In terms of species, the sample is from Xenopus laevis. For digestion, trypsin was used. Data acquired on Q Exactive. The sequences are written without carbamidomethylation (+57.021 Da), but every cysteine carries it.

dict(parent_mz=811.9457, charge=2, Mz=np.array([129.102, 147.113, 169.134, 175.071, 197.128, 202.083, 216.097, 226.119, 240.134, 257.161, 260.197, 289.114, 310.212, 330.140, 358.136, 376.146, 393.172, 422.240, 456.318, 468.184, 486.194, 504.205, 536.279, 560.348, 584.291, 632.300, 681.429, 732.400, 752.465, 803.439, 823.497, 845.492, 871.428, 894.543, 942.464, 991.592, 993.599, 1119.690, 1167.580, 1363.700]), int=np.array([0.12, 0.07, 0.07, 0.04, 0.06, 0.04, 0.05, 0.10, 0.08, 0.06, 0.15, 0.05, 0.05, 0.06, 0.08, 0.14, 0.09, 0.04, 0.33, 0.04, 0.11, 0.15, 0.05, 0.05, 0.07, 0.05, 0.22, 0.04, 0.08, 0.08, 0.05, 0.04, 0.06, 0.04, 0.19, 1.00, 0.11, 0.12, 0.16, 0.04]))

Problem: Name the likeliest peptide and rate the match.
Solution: {"SSNSQKPAAAPQPVIK": 0.99}

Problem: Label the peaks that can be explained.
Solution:
147.113 y1+
260.197 y2+
456.318 y4+
681.429 y6+
752.465 y7+
823.497 y8+
894.543 y9+
991.592 y10+
1119.690 y11+
560.348 y11++
175.071 b2+
289.114 b3+
376.146 b4+
504.205 b5+
632.300 b6+
871.428 b9+
942.464 b10+
1167.580 b12+
584.291 b12++
1363.700 b14+
129.102 y1-H2O+
358.136 b4-H2O+
486.194 b5-H2O+
803.439 prec-NH3++
169.134 internal-PV-CO
197.128 internal-PV
202.083 internal-SN
216.097 internal-SQ
226.119 internal-PQ
240.134 internal-PAA
257.161 internal-QK
310.212 internal-PVI
330.140 internal-NSQ
422.240 internal-PQPV
536.279 internal-PAAAPQ

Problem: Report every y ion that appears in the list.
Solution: y1, y2, y4, y6, y7, y8, y9, y10 and y11.

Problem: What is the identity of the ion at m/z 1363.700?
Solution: The signal at m/z 1363.700 corresponds to b14+, namely the first 14 residues (SSNSQKPAAAPQPV), charge 1+.